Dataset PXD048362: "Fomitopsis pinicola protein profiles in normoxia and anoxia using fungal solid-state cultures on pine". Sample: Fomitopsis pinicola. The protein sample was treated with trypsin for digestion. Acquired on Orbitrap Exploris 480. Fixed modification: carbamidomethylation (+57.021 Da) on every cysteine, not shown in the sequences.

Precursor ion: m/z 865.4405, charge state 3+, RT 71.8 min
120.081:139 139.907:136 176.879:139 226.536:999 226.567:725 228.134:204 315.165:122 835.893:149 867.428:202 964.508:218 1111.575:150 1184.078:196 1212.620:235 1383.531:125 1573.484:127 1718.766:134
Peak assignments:
1212.620 → y11
964.508 → y9
228.134 → b2
1111.575 → y10
120.081 → imm. F
315.165 → b3
Potential peptides: {"VQSLQGQLAEQEATFSSEASSLKR": "60%"}
Neutral mass: 2593.300 Da